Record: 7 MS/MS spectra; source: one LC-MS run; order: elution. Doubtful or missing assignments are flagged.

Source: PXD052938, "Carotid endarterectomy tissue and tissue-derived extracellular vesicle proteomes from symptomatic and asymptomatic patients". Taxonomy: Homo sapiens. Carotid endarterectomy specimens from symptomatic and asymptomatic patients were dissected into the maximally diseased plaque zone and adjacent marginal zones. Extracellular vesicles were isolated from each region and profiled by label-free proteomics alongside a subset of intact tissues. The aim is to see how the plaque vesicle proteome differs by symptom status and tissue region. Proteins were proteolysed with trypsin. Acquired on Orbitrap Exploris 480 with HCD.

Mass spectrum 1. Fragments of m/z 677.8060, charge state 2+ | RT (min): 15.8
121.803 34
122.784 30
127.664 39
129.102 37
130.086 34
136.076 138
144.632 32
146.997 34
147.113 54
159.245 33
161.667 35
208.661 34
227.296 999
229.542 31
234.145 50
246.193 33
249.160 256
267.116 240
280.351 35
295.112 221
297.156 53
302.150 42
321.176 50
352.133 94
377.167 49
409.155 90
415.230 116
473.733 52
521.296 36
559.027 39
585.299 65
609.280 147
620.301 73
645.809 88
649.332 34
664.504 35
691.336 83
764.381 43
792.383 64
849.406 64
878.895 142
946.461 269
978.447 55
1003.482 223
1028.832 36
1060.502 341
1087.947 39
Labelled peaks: 377.167 is y4 | 620.301 is y6 | 691.336 is y7 | 792.383 is y8 | 849.406 is y9 | 946.461 is y10 | 473.733 is y10^2+ | 1003.482 is y11 | 1060.502 is y12 | 295.112 is b2 | 352.133 is b3 | 409.155 is b4 | 978.447 is b10 | 267.116 is a2 | 645.809 is p-CH4SO^2+
What it could be:
- M(+15.99)FGGPGTASRPSSS 99%
Elemental formula: C55H87N17O21S; Explained intensity: 42%; Stretches of unproven order: M1-F2, S9-R10, P11-S14

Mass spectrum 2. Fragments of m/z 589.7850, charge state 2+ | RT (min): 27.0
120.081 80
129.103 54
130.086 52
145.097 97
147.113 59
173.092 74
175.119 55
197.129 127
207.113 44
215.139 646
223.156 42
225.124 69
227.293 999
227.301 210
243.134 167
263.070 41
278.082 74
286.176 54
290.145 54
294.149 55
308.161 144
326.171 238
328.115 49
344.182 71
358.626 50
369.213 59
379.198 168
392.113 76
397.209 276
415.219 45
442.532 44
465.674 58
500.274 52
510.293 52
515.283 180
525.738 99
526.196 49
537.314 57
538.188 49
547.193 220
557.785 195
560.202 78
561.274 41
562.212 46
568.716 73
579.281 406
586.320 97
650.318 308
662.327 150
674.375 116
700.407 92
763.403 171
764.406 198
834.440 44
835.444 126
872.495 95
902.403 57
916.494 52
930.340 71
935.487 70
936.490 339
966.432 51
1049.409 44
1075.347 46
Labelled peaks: 147.113 is y1 | 537.314 is y4 | 674.375 is y5 | 916.494 is y7 | 263.070 is b2 | 392.113 is b3 | 129.103 is y1-H2O | 130.086 is y1-NH3 | 328.115 is b3-CH4SO | 557.785 is p-CH4SO^2+
What it could be:
- DM(+15.99)EIHAYRK 75%

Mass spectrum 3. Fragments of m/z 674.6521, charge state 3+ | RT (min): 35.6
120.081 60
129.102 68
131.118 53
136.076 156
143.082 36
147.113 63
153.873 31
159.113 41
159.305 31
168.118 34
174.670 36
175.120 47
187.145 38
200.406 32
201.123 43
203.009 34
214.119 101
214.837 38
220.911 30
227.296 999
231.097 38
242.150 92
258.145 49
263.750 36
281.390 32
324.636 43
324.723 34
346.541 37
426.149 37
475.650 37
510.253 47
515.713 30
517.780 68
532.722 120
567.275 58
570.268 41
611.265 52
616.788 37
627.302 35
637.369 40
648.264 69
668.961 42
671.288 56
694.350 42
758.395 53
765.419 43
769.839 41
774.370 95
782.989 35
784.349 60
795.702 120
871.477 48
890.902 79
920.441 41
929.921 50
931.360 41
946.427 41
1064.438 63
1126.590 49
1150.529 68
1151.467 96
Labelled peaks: 147.113 is y1 | 648.264 is y5 | 324.636 is y5^2+ | 1064.438 is y9 | 532.722 is y9^2+ | 1151.467 is y10 | 769.839 is y13^2+ | 890.902 is y15^2+ | 242.150 is b2 | 758.395 is b6 | 871.477 is b7 | 129.102 is y1-H2O | 258.145 is y2-H2O | 946.427 is y16-NH3^2+ | 120.081 is imm(F)
What it could be:
- IQLEHHISPGDFPDC(+57.02)Q(+0.98)K 85%
Elemental formula: C88H132N24O29S; Explained intensity: 24%; Stretches of unproven order: I1-Q2, L3-E4, P9-F12, P13-Q16

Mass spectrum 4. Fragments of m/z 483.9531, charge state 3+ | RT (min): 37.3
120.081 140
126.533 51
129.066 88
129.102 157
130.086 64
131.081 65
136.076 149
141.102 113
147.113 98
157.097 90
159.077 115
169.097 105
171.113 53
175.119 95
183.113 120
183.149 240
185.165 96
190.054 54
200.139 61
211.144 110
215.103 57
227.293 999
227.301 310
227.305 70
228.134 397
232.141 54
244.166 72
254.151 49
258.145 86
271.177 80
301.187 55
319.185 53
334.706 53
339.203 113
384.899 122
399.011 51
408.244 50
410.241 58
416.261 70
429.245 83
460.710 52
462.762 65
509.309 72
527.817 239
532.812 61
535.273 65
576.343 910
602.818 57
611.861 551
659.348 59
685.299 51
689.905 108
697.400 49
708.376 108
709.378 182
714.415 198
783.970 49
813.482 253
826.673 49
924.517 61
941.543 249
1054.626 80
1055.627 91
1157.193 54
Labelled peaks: 147.113 is y1 | 244.166 is y2 | 301.187 is y3 | 429.245 is y4 | 714.415 is y6 | 813.482 is y7 | 941.543 is y8 | 1054.626 is y9 | 527.817 is y9^2+ | 576.343 is y10^2+ | 611.861 is y11^2+ | 408.244 is y11^3+ | 689.905 is y13^2+ | 129.066 is b2 | 228.134 is b3 | 509.309 is b6 | 129.102 is y1-H2O | 130.086 is y1-NH3 | 924.517 is y8-NH3 | 462.762 is y8-NH3^2+ | 200.139 is a3 | 141.102 is internal-AP-CO | 157.097 is internal-GV | 169.097 is internal-AP | 171.113 is internal-VA | 183.149 is internal-PL-CO | 211.144 is internal-PL | 339.203 is internal-PLQ | 410.241 is internal-APLQ | 1055.627 is y9 iso1
What it could be:
- AGVAPLQVK(+58.01)VQGPK 75%

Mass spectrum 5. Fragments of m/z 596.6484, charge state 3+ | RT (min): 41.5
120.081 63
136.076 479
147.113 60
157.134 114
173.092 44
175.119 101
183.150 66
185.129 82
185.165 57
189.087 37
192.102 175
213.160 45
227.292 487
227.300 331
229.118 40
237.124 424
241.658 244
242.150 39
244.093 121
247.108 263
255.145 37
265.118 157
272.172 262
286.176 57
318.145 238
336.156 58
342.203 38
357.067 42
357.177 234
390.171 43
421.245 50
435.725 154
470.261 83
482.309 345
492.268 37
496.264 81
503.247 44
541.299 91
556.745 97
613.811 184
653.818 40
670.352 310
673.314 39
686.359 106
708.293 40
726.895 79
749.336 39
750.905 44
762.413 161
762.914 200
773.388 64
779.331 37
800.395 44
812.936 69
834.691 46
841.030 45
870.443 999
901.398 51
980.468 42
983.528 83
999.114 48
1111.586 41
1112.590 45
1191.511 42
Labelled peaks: 175.119 is y1 | 686.359 is y6 | 773.388 is y7 | 870.443 is y8 | 435.725 is y8^2+ | 983.528 is y9 | 492.268 is y9^2+ | 1111.586 is y10 | 613.811 is y11^2+ | 670.352 is y12^2+ | 726.895 is y13^2+ | 762.413 is y14^2+ | 812.936 is y15^2+ | 265.118 is b2 | 336.156 is b3 | 247.108 is b2-H2O | 318.145 is b3-H2O | 237.124 is a2 | 157.134 is internal-AI-CO | 173.092 is internal-TA | 185.129 is internal-AI | 229.118 is internal-LN(+0.98) | 242.150 is internal-QI | 244.093 is internal-N(+0.98)Q | 286.176 is internal-TAI | 342.203 is internal-ILN(+0.98) | 357.177 is internal-LN(+0.98)Q | 470.261 is internal-ILN(+0.98)Q | 136.076 is imm(Y) | 762.914 is y14^2+ iso1 | 1112.590 is y10 iso1
What it could be:
- YTAILN(+0.98)QIPSHSSSIR 85%
- YTAILNQ(+0.98)IPSHSSSIR 10%
The doubt is over which residue is modified.
Elemental formula: C78H126N22O26; Explained intensity: 61%; Stretches of unproven order: H11-I15

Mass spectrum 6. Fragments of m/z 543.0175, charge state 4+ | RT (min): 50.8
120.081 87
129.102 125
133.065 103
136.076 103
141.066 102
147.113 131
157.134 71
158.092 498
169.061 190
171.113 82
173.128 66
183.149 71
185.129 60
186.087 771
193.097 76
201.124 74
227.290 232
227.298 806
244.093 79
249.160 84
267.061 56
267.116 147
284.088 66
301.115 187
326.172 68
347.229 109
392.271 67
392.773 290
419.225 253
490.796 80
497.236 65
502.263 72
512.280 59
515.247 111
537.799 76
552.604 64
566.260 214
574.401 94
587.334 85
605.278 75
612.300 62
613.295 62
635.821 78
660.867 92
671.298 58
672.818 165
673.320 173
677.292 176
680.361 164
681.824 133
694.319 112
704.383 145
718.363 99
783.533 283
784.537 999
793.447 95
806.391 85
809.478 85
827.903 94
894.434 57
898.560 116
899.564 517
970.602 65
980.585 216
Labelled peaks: 147.113 is y1 | 419.225 is y4 | 566.260 is y5 | 694.319 is y6 | 894.434 is y8 | 681.824 is b12^2+ | 129.102 is y1-H2O | 502.263 is y5-CH4SO | 677.292 is y6-NH3 | 672.818 is b12-H2O^2+ | 673.320 is b12-NH3^2+ | 120.081 is imm(F)
What it could be:
- QTDKPFDQTTISLQM(+15.99)GTNK 90%
Elemental formula: C91H149N25O34S; Explained intensity: 17%; Stretches of unproven order: Q1-I11, G16-N18

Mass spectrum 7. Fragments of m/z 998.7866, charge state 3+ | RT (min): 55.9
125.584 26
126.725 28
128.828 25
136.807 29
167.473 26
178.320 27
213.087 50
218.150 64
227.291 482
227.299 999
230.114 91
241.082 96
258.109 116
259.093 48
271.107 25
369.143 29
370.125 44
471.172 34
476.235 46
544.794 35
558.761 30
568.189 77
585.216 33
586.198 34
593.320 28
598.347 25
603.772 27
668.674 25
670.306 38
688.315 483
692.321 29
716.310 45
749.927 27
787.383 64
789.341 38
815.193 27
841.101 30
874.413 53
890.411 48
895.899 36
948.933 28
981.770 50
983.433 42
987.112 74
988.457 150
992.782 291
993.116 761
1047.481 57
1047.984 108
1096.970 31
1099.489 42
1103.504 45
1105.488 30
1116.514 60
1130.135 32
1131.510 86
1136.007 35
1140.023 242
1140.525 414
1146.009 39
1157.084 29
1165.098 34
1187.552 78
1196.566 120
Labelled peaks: 218.150 is y2 | 476.235 is y4 | 688.315 is y6 | 787.383 is y7 | 874.413 is y8 | 988.457 is y9 | 1116.514 is y10 | 558.761 is y10^2+ | 1187.552 is y11 | 1047.481 is y19^2+ | 1140.023 is y21^2+ | 1196.566 is y22^2+ | 258.109 is b2 | 716.310 is b6 | 670.306 is y6-H2O | 1099.489 is y10-NH3 | 692.321 is y13-NH3^2+ | 1131.510 is y21-NH3^2+ | 241.082 is b2-NH3 | 369.143 is b3-H2O | 370.125 is b3-NH3 | 585.216 is b5-H2O | 586.198 is b5-NH3 | 983.433 is b9-NH3 | 230.114 is a2 | 992.782 is p-H2O^3+ | 993.116 is p-NH3^3+ | 213.087 is internal-PD | 259.093 is internal-EE | 471.172 is internal-PDEE | 1047.984 is y19^2+ iso1 | 1140.525 is y21^2+ iso1
What it could be:
- QEEESLGQVTDQVEVNAQNSVPDEEAK plus a sodium ion in place of a proton (+21.982 Da), site not determined 40%